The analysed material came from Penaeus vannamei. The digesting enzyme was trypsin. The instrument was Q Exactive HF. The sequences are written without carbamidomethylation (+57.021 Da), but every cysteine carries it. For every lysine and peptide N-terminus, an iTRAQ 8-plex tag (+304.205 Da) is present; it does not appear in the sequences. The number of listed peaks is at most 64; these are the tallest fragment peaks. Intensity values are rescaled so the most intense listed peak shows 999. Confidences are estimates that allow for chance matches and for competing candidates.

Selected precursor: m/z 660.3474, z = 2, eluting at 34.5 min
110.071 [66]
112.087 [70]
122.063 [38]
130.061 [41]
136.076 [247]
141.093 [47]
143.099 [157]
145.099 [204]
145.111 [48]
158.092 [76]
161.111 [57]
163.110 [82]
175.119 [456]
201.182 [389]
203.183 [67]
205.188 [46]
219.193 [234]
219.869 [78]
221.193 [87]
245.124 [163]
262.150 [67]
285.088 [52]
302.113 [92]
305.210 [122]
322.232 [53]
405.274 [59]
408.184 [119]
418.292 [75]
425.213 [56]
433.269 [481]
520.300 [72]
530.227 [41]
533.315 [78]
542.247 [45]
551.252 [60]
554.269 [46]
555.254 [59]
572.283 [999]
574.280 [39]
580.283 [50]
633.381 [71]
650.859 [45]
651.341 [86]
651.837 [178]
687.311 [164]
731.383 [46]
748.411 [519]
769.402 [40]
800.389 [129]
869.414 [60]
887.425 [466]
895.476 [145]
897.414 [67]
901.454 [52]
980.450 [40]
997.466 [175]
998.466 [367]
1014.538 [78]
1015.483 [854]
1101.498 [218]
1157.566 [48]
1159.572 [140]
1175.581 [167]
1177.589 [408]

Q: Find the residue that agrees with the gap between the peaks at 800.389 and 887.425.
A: That is a gap of 87.036, so it matches serine (S) (residue mass 87.032).

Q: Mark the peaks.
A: y1 +R 175.12, y2 +S 262.15, y3 +Y 425.21, y4 +F 572.28, y5 +D 687.31, y6 +L 800.39, y7 +S 887.43, b1 +Q 433.27, b2 +S 520.30, b3 +L 633.38, b4 +D 748.41, b5 +F 895.48, y1-NH3 158.09, y2-NH3 245.12, y3-NH3 408.18, y4-H2O 554.27, y4-NH3 555.25, y7-H2O 869.41, b4-NH3 731.38, a1 405.27, precursor-H2O^2 651.34, precursor-NH3^2 651.84, imm(R-NH3) 112.09, imm(Y) 136.08, intact tag 305.21

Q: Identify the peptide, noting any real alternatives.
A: QSLDFYSR - 99%

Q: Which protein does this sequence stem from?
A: Lactoylglutathione lyase (C7M84_005519, A0A423THJ4), residues 145 to 152.